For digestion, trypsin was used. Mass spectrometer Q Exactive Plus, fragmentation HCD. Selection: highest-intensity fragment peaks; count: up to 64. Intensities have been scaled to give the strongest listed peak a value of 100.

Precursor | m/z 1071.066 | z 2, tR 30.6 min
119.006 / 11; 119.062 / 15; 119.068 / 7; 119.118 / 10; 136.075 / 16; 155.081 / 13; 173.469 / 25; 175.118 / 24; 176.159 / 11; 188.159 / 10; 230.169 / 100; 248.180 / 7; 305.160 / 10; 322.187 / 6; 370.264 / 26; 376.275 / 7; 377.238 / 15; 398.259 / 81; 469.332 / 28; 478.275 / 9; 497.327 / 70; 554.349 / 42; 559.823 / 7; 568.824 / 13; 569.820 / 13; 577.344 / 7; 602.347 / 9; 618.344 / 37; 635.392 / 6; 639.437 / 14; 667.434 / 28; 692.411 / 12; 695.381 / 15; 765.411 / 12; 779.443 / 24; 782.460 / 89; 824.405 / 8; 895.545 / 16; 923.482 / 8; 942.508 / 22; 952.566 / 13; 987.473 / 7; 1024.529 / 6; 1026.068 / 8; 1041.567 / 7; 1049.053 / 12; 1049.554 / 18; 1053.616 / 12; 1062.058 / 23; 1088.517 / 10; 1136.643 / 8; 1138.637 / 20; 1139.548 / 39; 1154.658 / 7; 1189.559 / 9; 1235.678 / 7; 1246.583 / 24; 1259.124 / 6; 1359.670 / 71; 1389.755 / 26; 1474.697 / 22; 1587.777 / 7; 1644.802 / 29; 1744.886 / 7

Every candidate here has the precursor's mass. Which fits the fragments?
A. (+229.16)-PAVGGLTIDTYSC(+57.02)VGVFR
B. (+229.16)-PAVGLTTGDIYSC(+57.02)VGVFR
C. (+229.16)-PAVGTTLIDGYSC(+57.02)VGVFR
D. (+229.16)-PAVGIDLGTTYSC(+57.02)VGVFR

The answer is D. Matches (b and y ions) = 14 for A, 15 for B, 12 for C and 22 for D.

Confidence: 0.99
Assigned peaks: whole tag (230.169), b(6) (782.460), b(2) (398.259), y(12) (1359.670), b(3) (497.327), b(4) (554.349), y(15) (1644.802), a(3) (469.332), b(5) (667.434), a(2) (370.264), y(1) (175.118), y(11) (1246.583), parent-H2O^2+ (1062.058), y(13) (1474.697), b(7) (895.545), immonium Y (136.075), a(5) (639.437), b(8) (952.566), b(9) (1053.616), y(2)-NH3 (305.160), y(9) (1088.517), y(4) (478.275), y(10) (1189.559), b(10)-H2O (1136.643), y(7) (824.405), y(14) (1587.777), y(8) (987.473), y(5) (577.344), b(10) (1154.658), y(2) (322.187)